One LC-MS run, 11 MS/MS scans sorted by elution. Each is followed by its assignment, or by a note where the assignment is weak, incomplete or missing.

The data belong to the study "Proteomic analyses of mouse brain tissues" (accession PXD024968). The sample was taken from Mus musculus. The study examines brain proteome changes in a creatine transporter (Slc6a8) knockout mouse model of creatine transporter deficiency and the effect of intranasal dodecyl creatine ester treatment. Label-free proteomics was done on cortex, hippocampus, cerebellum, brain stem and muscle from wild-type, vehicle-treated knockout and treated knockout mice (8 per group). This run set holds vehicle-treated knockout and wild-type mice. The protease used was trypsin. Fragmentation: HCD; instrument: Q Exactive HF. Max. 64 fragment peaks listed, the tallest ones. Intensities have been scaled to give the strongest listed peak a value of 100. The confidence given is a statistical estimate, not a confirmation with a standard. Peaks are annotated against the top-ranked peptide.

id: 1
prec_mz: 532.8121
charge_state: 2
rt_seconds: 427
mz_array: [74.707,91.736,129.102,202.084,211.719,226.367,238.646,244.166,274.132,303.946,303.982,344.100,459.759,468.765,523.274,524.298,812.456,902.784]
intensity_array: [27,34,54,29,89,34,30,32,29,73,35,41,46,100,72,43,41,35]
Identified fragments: 129.102: y1-H2O; 244.166: y2
Putative IDs:
- KRFVSAMPK as its M+1 isotope, probability 60%
- something else, probability 40%

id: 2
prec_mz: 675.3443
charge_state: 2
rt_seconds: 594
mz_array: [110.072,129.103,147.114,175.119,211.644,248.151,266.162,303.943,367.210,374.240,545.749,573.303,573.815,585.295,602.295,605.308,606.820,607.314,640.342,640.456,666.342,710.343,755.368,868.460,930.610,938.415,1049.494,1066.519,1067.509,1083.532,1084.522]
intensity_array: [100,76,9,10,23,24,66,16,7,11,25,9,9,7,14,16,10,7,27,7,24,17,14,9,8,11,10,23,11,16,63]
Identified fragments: 110.072: H immonium; 129.103: y1-H2O; 147.114: y1; 248.151: b2-H2O; 266.162: b2; 367.210: b3; 374.240: y3; 545.749: b9++; 602.295: b10++; 606.820: y10++; 640.342: y5; 666.342: precursor-H2O++; 710.343: b6; 755.368: y6; 868.460: y7; 1066.519: y9-H2O; 1067.509: y9-NH3; 1084.522: y9
Putative IDs:
- HKTDLN(deam)HENLK, probability 99%
Formula: C57H92N18O20
Backbone bonds with an ion: 9 of 10

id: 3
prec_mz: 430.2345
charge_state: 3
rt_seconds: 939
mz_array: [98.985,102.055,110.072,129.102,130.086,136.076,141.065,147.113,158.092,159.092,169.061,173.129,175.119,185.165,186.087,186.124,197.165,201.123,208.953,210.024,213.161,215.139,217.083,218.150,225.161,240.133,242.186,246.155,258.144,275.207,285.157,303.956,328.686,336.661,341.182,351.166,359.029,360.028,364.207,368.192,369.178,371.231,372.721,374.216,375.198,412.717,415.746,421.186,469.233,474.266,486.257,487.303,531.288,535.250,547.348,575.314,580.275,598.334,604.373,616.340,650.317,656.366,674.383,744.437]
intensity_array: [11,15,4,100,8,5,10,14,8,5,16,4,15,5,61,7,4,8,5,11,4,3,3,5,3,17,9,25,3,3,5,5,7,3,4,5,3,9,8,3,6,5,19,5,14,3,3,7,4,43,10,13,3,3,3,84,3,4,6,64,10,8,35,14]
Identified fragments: 102.055: E immonium; 129.102: y1-H2O; 130.086: y1-NH3; 147.113: y1; 240.133: b2-H2O; 258.144: b2; 328.686: b5++; 371.231: b3; 656.366: b5
Putative IDs:
- KELRELQDEK as its M+1 isotope, probability 20%
- TVGIDPSPFTVR, probability 15%
- something else, probability 65%

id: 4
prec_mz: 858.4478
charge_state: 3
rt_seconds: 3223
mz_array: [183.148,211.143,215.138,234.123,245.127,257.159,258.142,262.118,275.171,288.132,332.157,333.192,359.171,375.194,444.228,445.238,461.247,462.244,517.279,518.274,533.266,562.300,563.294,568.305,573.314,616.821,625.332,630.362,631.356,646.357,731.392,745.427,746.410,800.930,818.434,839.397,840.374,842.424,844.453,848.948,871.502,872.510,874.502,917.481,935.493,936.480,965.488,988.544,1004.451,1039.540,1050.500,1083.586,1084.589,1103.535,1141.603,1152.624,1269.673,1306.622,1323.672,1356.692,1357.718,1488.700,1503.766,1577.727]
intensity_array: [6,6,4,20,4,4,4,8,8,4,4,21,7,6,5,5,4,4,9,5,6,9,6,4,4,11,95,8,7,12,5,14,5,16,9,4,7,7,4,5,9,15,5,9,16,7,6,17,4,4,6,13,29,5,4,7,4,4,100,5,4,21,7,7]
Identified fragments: no ion series assigned
Putative IDs: no confident match

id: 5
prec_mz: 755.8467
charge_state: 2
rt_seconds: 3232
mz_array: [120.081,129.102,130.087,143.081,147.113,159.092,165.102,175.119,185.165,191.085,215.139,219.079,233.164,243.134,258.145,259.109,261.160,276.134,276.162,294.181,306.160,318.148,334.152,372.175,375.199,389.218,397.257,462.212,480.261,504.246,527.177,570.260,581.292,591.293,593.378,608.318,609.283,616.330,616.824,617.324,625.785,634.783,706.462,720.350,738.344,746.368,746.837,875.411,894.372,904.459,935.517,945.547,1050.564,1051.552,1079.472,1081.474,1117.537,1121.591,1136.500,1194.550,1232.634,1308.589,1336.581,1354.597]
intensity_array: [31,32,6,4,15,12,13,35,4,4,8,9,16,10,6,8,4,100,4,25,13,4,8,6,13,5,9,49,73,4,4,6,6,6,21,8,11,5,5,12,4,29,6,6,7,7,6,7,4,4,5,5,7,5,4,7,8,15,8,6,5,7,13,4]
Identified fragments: no ion series assigned
Putative IDs: none found

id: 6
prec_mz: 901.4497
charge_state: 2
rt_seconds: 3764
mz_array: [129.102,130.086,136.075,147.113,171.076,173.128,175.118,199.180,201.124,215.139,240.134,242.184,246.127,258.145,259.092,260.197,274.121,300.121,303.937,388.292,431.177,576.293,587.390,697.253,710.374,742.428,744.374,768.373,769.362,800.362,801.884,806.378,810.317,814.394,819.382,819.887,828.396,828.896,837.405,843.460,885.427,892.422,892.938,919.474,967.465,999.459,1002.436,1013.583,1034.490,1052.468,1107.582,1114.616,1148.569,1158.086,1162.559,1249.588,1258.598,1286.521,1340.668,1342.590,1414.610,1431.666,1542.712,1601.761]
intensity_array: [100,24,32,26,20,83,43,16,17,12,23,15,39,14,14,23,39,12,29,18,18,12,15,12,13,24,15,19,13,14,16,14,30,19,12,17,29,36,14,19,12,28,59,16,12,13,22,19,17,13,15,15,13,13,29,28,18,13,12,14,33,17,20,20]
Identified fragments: 129.102: y1-H2O; 130.086: y1-NH3; 136.075: Y immonium; 147.113: y1; 173.128: a2; 201.124: b2; 260.197: y2; 388.292: y3; 431.177: b4; 587.390: y5; 810.317: b7; 819.382: b14-H2O++; 819.887: b14-NH3++; 828.396: b14++; 828.896: b14++ isotope; 892.938: precursor-NH3++; 1286.521: b11; 1414.610: b12; 1542.712: b13; 1601.761: y13
Putative IDs:
- SIDDLEDELYAQKLK, carrying a sodium ion in place of a proton (+21.982 Da) at an undetermined site, probability 90%

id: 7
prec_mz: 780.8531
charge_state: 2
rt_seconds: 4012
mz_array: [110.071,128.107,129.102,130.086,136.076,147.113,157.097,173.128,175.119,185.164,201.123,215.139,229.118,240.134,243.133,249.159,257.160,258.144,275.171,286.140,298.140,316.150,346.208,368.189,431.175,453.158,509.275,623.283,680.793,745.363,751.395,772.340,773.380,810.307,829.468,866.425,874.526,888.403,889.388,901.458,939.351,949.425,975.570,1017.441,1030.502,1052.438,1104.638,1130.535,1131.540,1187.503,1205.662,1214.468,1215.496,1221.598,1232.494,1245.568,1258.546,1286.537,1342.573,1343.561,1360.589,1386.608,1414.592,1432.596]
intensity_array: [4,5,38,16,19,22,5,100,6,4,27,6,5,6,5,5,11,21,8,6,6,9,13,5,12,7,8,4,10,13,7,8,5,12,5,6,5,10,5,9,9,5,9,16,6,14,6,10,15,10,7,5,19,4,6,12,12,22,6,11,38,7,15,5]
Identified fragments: 129.102: y1-H2O; 130.086: y1-NH3; 136.076: Y immonium; 147.113: y1; 173.128: a2; 201.123: b2; 215.139: EL-CO internal; 229.118: ID internal; 243.133: EL internal; 257.160: y2-H2O; 258.144: y2-NH3; 275.171: y2; 298.140: b3-H2O; 316.150: b3; 346.208: y3; 431.175: b4; 509.275: y4; 623.283: y10++; 680.793: y11++; 751.395: y6; 772.340: precursor-NH3++; 810.307: b7; 866.425: y7; 939.351: b8; 1017.441: y8; 1052.438: b9; 1130.535: y9; 1187.503: a10; 1215.496: b10; 1245.568: y10; 1258.546: a11; 1286.537: b11; 1342.573: y11-H2O; 1343.561: y11-NH3; 1360.589: y11; 1386.608: a12; 1414.592: b12
Putative IDs:
- SIDDLEDELYAQK with a sodium ion in place of a proton (+21.982 Da) (unlocalised), probability 90%

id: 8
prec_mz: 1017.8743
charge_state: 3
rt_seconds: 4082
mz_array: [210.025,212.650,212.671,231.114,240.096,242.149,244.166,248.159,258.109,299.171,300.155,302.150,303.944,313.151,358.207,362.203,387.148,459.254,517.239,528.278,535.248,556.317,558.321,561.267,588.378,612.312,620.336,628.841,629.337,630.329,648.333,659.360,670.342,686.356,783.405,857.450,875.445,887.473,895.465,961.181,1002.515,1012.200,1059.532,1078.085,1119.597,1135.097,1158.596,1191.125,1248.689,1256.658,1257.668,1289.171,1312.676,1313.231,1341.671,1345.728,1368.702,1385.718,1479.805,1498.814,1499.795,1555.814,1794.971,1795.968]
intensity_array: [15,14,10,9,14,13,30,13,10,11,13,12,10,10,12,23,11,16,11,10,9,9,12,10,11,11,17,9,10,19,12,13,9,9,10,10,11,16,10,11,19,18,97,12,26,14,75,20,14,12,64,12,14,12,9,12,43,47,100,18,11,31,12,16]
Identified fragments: 248.159: y2; 300.155: b3; 362.203: y3; 588.378: y5; 628.841: y11++; 629.337: y11++ isotope; 670.342: b6; 1012.200: precursor-NH3+++; 1119.597: y10; 1135.097: y20++; 1256.658: y11; 1289.171: b23++; 1312.676: y23++; 1341.671: b12; 1345.728: b24++; 1795.968: b16
Putative IDs:
- VAEQELLDASERVQ(deam)LLHTQNTSLINTK, probability 45%
- VAEQELLDASERVQLLHTQNTSLINTK as its M+1 isotope, probability 25%
- VAEQELLDASERVQLLHTQN(deam)TSLINTK, probability 10%
- something else, probability 20%

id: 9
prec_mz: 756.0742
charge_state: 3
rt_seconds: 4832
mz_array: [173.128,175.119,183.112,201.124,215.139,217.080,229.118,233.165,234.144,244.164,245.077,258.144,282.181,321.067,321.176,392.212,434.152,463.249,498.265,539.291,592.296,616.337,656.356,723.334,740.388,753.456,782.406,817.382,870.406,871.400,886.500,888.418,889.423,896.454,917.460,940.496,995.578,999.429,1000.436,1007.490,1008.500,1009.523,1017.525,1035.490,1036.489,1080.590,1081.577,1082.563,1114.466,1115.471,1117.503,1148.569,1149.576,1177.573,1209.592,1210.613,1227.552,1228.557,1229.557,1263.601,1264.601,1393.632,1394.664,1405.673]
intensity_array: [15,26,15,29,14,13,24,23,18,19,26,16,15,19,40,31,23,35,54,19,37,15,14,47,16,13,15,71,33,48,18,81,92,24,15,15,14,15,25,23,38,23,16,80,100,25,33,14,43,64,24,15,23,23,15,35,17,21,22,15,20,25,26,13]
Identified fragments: 175.119: y1; 498.265: y4; 740.388: y6; 753.456: b6; 940.496: y8; 995.578: b8
Putative IDs:
- RLLQEILENSESLLEPPER as its M+1 isotope, probability 60%
- something else, probability 40%

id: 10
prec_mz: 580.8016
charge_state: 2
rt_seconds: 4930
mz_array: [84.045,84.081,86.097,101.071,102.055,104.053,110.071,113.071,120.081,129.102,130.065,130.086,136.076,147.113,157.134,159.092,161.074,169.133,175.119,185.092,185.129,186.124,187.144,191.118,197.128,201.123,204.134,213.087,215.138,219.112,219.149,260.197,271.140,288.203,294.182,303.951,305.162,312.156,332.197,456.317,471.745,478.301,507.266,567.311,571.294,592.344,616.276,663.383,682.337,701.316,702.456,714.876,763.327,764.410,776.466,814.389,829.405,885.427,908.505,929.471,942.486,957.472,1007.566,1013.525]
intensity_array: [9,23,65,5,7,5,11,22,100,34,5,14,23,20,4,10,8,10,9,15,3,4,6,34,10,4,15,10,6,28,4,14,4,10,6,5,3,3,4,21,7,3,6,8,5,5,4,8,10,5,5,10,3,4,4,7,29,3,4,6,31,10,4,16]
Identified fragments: 84.081: K-NH3 immonium; 86.097: L/I immonium; 120.081: F immonium; 129.102: y1-H2O; 130.086: y1-NH3; 147.113: y1; 157.134: AL-CO internal; 185.129: AL internal; 186.124: y2-H2O; 191.118: a2; 204.134: y2; 219.112: b2; 332.197: b3; 471.745: y8++; 507.266: y9++; 567.311: y5; 682.337: y6; 829.405: y7; 929.471: a8; 942.486: y8; 957.472: b8; 1013.525: y9
Putative IDs:
- FALFDLVEGK and a sodium ion in place of a proton (+21.982 Da), position not fixed by the fragments, probability 90%

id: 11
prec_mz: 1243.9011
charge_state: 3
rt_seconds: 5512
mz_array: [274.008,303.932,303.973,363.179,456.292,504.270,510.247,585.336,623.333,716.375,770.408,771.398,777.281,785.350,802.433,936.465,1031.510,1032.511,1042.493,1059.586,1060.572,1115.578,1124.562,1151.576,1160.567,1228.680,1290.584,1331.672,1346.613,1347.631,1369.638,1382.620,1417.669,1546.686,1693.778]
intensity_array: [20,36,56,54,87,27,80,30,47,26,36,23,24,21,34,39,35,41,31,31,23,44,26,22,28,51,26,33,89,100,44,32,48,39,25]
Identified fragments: 363.179: y3; 510.247: y4; 623.333: y5; 770.408: y6; 1031.510: y8; 1032.511: y8 isotope; 1160.567: y9; 1346.613: y11; 1347.631: b13-H2O; 1417.669: y12; 1546.686: y13
Putative IDs:
- FMLNGALTIGTMDGANVEM(ox)AEEAGEENFFIFGMR as its M+1 isotope, probability 35%
- FMLNGALTIGTM(ox)DGANVEMAEEAGEENFFIFGMR as its M+1 isotope, probability 25%
- FM(ox)LNGALTIGTMDGANVEMAEEAGEENFFIFGMR as its M+1 isotope, probability 20%
- FM(ox)LN(deam)GALTIGTMDGANVEMAEEAGEENFFIFGMR, probability 5%